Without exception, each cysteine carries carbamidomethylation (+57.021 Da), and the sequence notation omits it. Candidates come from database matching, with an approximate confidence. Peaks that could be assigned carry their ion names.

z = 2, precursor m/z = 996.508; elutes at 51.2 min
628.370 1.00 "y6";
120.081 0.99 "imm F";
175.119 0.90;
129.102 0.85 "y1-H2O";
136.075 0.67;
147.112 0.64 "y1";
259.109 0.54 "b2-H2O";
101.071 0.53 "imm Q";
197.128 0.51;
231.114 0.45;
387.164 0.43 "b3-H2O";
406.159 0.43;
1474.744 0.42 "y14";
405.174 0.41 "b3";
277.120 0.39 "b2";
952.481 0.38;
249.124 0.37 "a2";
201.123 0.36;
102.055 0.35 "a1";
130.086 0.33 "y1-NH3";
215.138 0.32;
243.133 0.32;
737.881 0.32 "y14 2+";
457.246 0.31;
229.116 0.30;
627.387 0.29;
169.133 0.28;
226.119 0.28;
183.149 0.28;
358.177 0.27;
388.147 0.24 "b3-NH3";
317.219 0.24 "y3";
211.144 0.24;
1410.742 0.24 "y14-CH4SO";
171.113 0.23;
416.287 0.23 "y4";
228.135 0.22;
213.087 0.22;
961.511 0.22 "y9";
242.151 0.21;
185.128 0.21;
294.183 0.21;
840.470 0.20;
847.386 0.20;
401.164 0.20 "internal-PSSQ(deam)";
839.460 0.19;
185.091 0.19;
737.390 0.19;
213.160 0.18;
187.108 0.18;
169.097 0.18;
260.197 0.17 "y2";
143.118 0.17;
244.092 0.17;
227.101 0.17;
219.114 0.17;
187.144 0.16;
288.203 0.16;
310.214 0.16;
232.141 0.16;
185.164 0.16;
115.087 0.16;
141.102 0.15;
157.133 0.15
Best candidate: EFQLPSSQ(deam)ISM(ox)VPN(deam)VGLK 90%
Modifications: deamidation on Q8, oxidation on M11 and deamidation on N14; Formula: C88H142N20O30S; Calculated monoisotopic mass: 1990.9921 Da; Backbone bonds with an ion: 9 of 17; Taxon: Homo sapiens; Observed mass: 1991.001 Da

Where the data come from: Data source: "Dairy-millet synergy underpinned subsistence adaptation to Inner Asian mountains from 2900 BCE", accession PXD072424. The analysed material came from Homo sapiens. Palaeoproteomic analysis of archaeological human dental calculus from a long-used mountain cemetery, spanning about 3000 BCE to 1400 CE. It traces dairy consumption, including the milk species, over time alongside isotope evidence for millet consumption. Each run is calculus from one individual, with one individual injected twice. Sample conditions: material: dental calculus; extract: EDTA demineralization, FASP tryptic digest. Protein digestion was performed with trypsin. The peptides were measured on Q Exactive HF.